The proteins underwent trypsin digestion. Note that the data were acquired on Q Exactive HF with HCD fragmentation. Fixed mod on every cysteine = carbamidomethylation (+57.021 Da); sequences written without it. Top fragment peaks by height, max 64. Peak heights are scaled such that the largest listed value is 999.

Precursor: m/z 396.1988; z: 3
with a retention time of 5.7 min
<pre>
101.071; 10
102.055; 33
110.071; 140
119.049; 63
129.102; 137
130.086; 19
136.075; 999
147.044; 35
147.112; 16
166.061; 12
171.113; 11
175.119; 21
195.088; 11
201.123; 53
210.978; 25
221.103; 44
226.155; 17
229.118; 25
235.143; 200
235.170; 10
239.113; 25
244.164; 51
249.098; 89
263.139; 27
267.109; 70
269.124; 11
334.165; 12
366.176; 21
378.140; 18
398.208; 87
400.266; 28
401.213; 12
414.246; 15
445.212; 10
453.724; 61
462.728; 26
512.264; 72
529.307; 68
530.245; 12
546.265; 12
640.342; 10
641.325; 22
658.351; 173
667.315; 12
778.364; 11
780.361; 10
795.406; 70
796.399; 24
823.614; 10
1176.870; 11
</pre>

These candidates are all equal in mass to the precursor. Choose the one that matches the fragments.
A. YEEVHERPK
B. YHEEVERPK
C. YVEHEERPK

YVEHEERPK, candidate C.

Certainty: 0.99
Annotated peaks: 147.112: y1 +K | 244.164: y2 +P | 400.266: y3 +R | 529.307: y4 +E | 658.351: y5 +E | 795.406: y6 +H | 398.208: y6^2 | 462.728: y7^2 +E | 512.264: y8^2 +V | 263.139: b2 +YV | 129.102: y1-H2O | 130.086: y1-NH3 | 226.155: y2-H2O | 640.342: y5-H2O | 641.325: y5-NH3 | 453.724: y7-H2O^2 | 235.143: a2 | 201.123: VE-CO internal | 229.118: VE internal | 239.113: EH-CO internal | 249.098: EH-H2O internal | 267.109: EH internal | 366.176: VEH internal | 102.055: imm. E | 110.071: imm. H | 136.075: imm. Y